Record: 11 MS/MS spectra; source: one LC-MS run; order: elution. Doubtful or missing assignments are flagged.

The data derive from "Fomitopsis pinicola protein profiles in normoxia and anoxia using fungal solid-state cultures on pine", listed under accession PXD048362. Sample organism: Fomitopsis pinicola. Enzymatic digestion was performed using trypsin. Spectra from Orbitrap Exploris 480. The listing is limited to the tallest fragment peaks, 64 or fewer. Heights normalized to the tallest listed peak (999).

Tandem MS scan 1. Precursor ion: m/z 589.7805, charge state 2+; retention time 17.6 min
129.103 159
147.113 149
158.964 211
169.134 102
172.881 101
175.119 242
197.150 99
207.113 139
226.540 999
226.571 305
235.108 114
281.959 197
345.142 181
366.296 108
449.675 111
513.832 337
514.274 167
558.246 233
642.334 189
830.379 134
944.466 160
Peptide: SFNSTGAPGAGGR
Conf.: 90%
Fragment annotation: 175.119 -> y1, 642.334 -> y8, 514.274 -> y6, 207.113 -> a2, 235.108 -> b2

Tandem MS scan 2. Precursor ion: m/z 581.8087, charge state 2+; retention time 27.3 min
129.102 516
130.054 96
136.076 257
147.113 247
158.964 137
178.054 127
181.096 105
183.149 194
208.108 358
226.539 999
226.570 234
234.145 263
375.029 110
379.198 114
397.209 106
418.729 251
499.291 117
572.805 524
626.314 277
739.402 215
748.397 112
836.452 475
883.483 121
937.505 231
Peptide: QPTPLTQYSK
Conf.: 99%
Fragment annotation: 572.805 -> p-H2O(2+), 129.102 -> y1-H2O, 836.452 -> y7, 208.108 -> b2-H2O, 626.314 -> y5, 234.145 -> y2, 136.076 -> imm(Y), 418.729 -> y7(2+), 147.113 -> y1, 937.505 -> y8, 739.402 -> y6, 379.198 -> y3-H2O, 748.397 -> b7-H2O, 397.209 -> y3

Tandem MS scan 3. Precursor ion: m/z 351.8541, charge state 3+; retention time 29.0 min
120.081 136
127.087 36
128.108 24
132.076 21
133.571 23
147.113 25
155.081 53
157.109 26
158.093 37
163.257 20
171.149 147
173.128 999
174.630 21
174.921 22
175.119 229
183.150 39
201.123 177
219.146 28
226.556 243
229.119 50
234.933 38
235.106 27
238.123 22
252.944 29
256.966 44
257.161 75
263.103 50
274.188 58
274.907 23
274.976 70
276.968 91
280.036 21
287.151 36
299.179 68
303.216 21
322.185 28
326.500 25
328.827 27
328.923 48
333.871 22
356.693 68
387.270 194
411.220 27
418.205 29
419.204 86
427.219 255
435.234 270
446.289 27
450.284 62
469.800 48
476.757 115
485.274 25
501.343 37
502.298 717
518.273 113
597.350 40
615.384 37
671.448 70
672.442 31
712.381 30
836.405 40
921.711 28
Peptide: NQVDFFRK
Conf.: 90%
Fragment annotation: 120.081 -> imm(F), 356.693 -> y5(2+), 299.179 -> y4(2+), 450.284 -> y3, 597.350 -> y4, 712.381 -> y5, 147.113 -> y1, 303.216 -> y2

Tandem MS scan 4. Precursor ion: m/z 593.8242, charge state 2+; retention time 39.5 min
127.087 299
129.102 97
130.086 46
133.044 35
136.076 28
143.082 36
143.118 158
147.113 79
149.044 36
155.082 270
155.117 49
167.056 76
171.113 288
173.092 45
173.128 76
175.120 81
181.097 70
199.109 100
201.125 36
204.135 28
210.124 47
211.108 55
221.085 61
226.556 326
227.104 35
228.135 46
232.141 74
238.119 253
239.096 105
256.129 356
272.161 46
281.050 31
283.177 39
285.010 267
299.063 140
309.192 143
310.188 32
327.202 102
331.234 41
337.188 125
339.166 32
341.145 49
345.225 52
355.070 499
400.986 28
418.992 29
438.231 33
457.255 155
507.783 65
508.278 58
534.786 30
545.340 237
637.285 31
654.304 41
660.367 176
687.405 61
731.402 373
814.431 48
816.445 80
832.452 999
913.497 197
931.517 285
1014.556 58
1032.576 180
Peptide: GPTVTADTVIGR
Conf.: 99%
Fragment annotation: 832.452 -> y8, 731.402 -> y7, 256.129 -> b3, 127.087 -> a2, 931.517 -> y9, 155.082 -> b2, 238.119 -> b3-H2O, 545.340 -> y5, 1032.576 -> y10, 660.367 -> y6, 457.255 -> y9-H2O(2+), 337.188 -> b4-H2O, 199.109 -> internal-PT, 175.120 -> y1, 173.128 -> internal-TV-CO, 232.141 -> y2, 181.097 -> internal-PT-H2O, 507.783 -> y10-H2O(2+), 1014.556 -> y10-H2O, 508.278 -> y10-NH3(2+), 345.225 -> y3, 228.135 -> a3, 173.092 -> internal-TA, 201.125 -> internal-TV, 438.231 -> b5-H2O
Further peaks fit a co-eluting peptide: VATPENIEAIK, 2+, precursor 592.83. Ions: 147.113 -> y1, 171.113 -> b2, 272.161 -> b3, 331.234 -> y3, 687.405 -> y6, 816.445 -> y7, 913.497 -> y8

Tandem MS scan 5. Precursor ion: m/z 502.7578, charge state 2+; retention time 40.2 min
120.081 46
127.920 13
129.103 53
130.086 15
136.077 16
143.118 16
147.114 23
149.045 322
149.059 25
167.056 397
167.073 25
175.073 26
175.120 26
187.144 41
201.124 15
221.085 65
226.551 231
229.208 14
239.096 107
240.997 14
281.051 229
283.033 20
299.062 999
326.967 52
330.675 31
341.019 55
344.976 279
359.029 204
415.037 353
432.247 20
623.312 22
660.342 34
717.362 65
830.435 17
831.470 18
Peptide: SSLGPMGLDK
Conf.: 90%
Fragment annotation: 717.362 -> y7, 129.103 -> y1-H2O, 660.342 -> y6, 330.675 -> y6(2+), 175.073 -> b2, 147.114 -> y1, 432.247 -> y4, 130.086 -> y1-NH3

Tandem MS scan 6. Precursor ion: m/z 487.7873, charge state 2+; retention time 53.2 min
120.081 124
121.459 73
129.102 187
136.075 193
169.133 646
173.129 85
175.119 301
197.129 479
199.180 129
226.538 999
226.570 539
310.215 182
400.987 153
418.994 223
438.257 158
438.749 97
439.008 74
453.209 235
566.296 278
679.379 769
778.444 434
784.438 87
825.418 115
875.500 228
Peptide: VPVLLYDR
Conf.: 99%
Fragment annotation: 679.379 -> y5, 169.133 -> a2, 197.129 -> b2, 778.444 -> y6, 175.119 -> y1, 566.296 -> y4, 453.209 -> y3, 875.500 -> y7, 136.075 -> imm(Y), 310.215 -> internal-PVL, 438.257 -> y7(2+)

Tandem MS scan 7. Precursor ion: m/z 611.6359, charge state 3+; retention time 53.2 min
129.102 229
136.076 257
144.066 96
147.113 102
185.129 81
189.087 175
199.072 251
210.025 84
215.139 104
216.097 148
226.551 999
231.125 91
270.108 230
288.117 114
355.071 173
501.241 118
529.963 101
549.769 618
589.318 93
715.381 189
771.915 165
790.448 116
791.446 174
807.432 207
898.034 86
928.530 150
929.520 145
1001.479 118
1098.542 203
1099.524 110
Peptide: TNSVGLYPPWEDGGRGK
Conf.: 90%
Fragment annotation: 549.769 -> y10(2+), 136.076 -> imm(Y), 199.072 -> b2-NH3, 129.102 -> y1-H2O, 216.097 -> b2, 501.241 -> y9(2+), 1001.479 -> y9, 147.113 -> y1

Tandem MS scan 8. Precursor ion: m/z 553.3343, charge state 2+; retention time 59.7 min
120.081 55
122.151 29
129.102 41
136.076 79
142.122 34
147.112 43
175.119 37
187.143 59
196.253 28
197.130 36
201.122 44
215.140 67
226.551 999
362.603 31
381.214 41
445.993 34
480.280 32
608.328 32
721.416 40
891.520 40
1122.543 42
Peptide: LTGILQVYAK
Conf.: 99%
Fragment annotation: 136.076 -> imm(Y), 215.140 -> b2, 187.143 -> a2, 201.122 -> y2-NH3, 147.112 -> y1, 381.214 -> y3, 129.102 -> y1-H2O, 721.416 -> y6, 891.520 -> y8, 197.130 -> b2-H2O, 480.280 -> y4

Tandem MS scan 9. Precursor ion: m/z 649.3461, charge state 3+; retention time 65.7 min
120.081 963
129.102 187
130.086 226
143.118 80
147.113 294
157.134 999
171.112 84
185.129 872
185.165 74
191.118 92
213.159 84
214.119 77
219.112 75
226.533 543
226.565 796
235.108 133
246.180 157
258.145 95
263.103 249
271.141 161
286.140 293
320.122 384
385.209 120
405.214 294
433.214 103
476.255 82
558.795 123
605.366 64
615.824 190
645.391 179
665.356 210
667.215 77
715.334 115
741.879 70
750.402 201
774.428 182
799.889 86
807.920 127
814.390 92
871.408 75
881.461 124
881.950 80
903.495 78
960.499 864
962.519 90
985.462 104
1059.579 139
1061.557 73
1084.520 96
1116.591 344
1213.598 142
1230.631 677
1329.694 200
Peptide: IAFDGLVNGVGEEGKDVVK
Conf.: 99%
Fragment annotation: 157.134 -> a2, 120.081 -> imm(F), 185.129 -> b2, 960.499 -> y9, 1230.631 -> y12, 320.122 -> internal-FDG, 1116.591 -> y11, 147.113 -> y1, 286.140 -> internal-DGL, 263.103 -> internal-FD, 130.086 -> y1-NH3, 665.356 -> y13(2+), 750.402 -> y15(2+), 1329.694 -> y13, 615.824 -> y12(2+), 129.102 -> y1-H2O, 774.428 -> y7, 645.391 -> y6, 271.141 -> internal-VNG, 246.180 -> y2, 1213.598 -> y12-NH3, 1059.579 -> y10, 235.108 -> internal-FD-CO, 807.920 -> y16(2+), 881.461 -> y17(2+), 558.795 -> y11(2+), 385.209 -> internal-DGLV, 191.118 -> internal-AF-CO, 213.159 -> internal-LV, 171.112 -> internal-GL, 143.118 -> internal-GL-CO, 903.495 -> y8, 214.119 -> internal-VN, 219.112 -> internal-AF, 185.165 -> internal-LV-CO

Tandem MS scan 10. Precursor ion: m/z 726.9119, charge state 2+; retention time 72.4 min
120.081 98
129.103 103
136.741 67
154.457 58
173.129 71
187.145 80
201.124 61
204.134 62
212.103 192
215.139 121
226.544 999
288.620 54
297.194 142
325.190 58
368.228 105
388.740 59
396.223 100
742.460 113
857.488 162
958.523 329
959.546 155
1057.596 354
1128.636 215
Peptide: GGPLAVTDANLVLGR
Conf.: 90%
Fragment annotation: 1057.596 -> y10, 958.523 -> y9, 1128.636 -> y11, 212.103 -> b3, 857.488 -> y8, 297.194 -> a4, 742.460 -> y7, 368.228 -> a5, 396.223 -> b5, 173.129 -> internal-VT-CO, 201.124 -> internal-VT, 325.190 -> b4

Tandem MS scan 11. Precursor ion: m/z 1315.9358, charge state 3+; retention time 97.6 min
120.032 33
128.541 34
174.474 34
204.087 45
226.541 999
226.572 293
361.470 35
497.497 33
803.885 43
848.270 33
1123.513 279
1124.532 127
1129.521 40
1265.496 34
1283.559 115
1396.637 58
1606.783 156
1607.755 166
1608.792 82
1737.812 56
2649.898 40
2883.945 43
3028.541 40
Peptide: GLSPMHDSGTGSSLGTYGNFEIMPLLC[Carbamidomethyl]PGGFETC[Carbamidomethyl]TVR
Conf.: 60%
Fragment annotation: 1123.513 -> y10, 1606.783 -> y14, 1283.559 -> y11, 1396.637 -> y12, 1737.812 -> y15, 803.885 -> y14(2+)